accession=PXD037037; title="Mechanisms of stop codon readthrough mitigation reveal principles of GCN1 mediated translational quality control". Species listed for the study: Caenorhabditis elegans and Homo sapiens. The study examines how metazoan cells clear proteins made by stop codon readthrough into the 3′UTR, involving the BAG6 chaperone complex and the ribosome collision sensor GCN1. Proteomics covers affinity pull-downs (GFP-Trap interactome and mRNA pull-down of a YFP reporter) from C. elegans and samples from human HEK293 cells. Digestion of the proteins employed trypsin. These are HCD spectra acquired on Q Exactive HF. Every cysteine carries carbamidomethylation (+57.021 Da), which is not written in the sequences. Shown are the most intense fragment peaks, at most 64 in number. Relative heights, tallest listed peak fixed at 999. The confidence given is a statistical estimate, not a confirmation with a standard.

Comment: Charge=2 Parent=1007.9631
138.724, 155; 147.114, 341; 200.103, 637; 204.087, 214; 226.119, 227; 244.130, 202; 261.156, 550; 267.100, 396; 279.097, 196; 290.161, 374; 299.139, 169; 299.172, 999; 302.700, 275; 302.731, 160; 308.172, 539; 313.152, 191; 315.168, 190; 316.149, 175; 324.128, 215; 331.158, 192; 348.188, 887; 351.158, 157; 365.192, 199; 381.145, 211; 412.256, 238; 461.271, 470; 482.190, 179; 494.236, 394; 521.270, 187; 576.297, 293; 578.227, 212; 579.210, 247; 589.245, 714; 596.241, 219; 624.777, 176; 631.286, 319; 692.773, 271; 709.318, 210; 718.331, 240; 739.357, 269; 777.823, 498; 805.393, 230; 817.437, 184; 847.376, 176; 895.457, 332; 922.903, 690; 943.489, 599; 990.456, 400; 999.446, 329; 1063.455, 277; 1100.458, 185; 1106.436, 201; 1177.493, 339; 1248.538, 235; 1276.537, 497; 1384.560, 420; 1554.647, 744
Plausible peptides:
1) GIHGEHSESEGGVYDISNK | 99%
Formula: C84H127N25O33
Error: +4.4 ppm
Share of listed intensity explained: 57%
Source protein: Probable arginine kinase F46H5.3 (F46H5.3, Q10454)
Taxon: Caenorhabditis elegans
Interpreted peaks: 147.114: y1, 244.130: y2-NH3, 261.156: y2, 279.097: internal YD, 290.161: b3-H2O, 308.172: b3, 315.168: internal ISN, 316.149: internal DIS, 324.128: internal HGE, 331.158: y3-NH3, 348.188: y3, 365.192: b4, 461.271: y4, 494.236: b5, 576.297: y5, 589.245: b12²⁺, 631.286: b6, 718.331: b7, 739.357: y6, 777.823: b15²⁺, 847.376: b8, 895.457: y8, 922.903: y17²⁺, 999.446: precursor-NH3²⁺, 1063.455: b10, 1177.493: b12, 1276.537: b13, 1554.647: b15